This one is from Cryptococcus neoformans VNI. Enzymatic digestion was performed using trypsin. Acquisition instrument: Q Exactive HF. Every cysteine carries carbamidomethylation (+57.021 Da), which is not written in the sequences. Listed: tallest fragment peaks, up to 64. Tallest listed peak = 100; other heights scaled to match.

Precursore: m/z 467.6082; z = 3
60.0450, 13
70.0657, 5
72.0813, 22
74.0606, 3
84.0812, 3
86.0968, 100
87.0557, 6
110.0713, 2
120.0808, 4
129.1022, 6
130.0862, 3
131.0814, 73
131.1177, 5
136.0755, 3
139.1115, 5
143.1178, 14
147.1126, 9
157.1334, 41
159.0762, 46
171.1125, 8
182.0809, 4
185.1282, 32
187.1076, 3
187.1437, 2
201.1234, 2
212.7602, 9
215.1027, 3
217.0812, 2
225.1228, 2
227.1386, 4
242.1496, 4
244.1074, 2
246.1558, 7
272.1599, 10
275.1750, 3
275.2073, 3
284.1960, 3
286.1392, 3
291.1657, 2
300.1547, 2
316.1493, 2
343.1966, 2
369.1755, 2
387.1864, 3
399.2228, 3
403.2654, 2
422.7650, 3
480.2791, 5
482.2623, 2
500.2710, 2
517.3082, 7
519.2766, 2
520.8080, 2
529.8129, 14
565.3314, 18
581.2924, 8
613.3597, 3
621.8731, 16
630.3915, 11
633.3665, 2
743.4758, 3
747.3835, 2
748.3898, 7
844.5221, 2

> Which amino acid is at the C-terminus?
Lysine, symbol K.

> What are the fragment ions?
60.05: a1
72.08: Imm-V
74.06: y1^2
84.08: Imm-K-NH3
86.10: Imm-L/I
87.06: Imm-N
129.10: y1-H2O
130.09: y1-NH3
131.08: a2
143.12: int AV-CO
147.11: y1
159.08: b2
171.11: int AV
187.11: int VD-CO
215.10: int VD
217.08: int DT
272.16: b3
275.21: y2
284.20: int LAV
286.14: int AVD
316.15: int VDT
343.20: b4
387.19: int AVDT
399.22: int LAVD
403.27: y3
422.77: y7^2
480.28: y8^2
517.31: y4
520.81: y9-H2O^2
529.81: y9^2
565.33: y10^2
613.36: y5-NH3
621.87: y11^2
630.39: y5
743.48: y6
844.52: y7

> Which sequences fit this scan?
SALAVDTILNQKK (0.99)
Apparently also in the isolation window: AIDLLDSGK (2+), giving b2 185.13, y3 291.17, b3 300.15, y5 519.28, y7 747.38